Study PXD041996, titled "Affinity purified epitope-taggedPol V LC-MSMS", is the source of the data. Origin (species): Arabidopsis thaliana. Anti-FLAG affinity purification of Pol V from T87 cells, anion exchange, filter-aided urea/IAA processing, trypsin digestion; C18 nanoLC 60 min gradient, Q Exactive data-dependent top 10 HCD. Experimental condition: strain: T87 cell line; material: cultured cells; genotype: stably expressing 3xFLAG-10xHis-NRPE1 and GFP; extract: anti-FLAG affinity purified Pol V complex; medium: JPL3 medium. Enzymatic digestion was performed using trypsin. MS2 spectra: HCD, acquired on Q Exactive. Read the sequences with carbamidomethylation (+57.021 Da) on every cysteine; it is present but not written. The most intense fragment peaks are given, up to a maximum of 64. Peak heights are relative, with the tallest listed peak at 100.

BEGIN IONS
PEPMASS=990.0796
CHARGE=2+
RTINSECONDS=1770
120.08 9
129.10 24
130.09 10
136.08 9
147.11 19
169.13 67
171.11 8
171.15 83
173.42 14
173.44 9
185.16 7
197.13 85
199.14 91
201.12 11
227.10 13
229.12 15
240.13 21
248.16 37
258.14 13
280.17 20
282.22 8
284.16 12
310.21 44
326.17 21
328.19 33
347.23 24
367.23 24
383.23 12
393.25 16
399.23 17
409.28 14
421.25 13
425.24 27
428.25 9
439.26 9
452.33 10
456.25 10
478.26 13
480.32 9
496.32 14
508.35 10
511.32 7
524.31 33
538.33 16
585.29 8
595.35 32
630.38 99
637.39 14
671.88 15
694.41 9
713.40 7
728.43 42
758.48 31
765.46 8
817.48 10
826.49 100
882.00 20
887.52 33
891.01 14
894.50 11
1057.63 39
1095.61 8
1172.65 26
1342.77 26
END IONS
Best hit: VVEPVIGLDGIEKPSVVTK
Match confidence: confident
Other possibilities: none in contention
Theoretical neutral mass: 1978.1350 Da; Cleavages seen: 14 of 18; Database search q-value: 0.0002; Precursor neutral mass: 1978.145 Da; Order taken from the database: G10-I11, P14-V16
Marked peaks:
- y1-H2O, 129.10
- y1-NH3, 130.09
- y1, 147.11
- int(PV-CO), 169.13
- int(IG), 171.11
- a2, 171.15
- int(PV), 197.13
- b2, 199.14
- int(VT), 201.12
- int(EP), 227.10
- int(VE), 229.12
- int(EK-H2O), 240.13
- y2, 248.16
- int(EK), 258.14
- int(PSV), 284.16
- int(PVI), 310.21
- int(VEP), 326.17
- b3, 328.19
- y3, 347.23
- int(PVIG), 367.23
- int(PSVV), 383.23
- int(IGLD), 399.23
- b4, 425.24
- int(GIEK), 428.25
- int(EPVI), 439.26
- int(PVIGL), 480.32
- a5, 496.32
- b5, 524.31
- int(PVIGLD), 595.35
- y6, 630.38
- b6, 637.39
- y13++, 671.88
- b7, 694.41
- y14++, 728.43
- y7, 758.48
- y16-H2O++, 817.48
- y16++, 826.49
- y17-H2O++, 882.00
- y8, 887.52
- y17++, 891.01
- y10, 1057.63
- y11, 1172.65
- y13, 1342.77